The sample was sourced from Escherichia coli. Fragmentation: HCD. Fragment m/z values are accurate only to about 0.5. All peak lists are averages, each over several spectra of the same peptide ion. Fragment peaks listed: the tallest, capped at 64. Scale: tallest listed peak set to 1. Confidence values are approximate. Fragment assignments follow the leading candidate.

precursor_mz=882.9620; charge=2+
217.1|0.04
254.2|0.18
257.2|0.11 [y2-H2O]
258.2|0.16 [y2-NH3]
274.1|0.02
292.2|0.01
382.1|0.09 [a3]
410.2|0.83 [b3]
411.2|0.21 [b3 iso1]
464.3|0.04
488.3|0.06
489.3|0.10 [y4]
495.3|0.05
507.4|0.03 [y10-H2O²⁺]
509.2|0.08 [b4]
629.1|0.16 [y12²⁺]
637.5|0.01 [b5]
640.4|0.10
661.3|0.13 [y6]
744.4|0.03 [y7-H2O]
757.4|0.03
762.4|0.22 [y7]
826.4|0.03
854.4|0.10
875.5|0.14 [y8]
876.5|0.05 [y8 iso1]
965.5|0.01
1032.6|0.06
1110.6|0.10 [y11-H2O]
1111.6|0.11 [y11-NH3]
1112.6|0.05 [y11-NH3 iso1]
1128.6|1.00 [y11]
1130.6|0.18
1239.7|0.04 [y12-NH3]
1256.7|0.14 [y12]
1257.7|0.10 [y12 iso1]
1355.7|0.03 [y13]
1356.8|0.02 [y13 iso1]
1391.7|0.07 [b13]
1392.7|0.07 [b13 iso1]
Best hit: FDFVKPGVITGDDVQK
Probability correct: 99%
Explained intensity: 82% | Protein: Fructose-bisphosphate aldolase class 2 (fbaA, P0AB71) | Position in protein: 5-20 | Taxon: Escherichia coli | Stretches of unproven order: F1-F3, P6-V8, G11-D12, V14-K16